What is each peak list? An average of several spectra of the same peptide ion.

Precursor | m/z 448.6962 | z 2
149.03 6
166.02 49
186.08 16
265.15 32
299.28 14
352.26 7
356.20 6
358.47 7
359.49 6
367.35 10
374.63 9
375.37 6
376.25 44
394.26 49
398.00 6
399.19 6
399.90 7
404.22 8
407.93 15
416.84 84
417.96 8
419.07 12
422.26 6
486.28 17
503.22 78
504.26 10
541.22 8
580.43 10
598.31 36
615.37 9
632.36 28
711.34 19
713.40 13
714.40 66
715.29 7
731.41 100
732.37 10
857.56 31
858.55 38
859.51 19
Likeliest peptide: ANLGM[Oxidation]EVM[Oxidation], probability 99%
Molecular formula: C35H61N9O14S2
Calculated mass: 895.3779 Da
Share of listed intensity explained: 68%
Backbone bonds with an ion: 6 of 7
Order taken from the database: A1-N2
Peaks accounted for: y1-NH3 = 149.03, y1 = 166.02, b2 = 186.08, y2 = 265.15, b3 = 299.28, b4 = 356.20, y3-H2O = 376.25, y3 = 394.26, b5-NH3 = 486.28, b5 = 503.22, b5 iso1 = 504.26, y4 = 541.22, y5 = 598.31, b6-NH3 = 615.37, b6 = 632.36, y6 = 711.34, b7-H2O = 713.40, b7-NH3 = 714.40, b7-NH3 iso1 = 715.29, b7 = 731.41, b7 iso1 = 732.37

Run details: Species of origin: Arabidopsis thaliana. MS2 fragmentation method: CID. The fragment scans are low resolution (about ±0.5 m/z).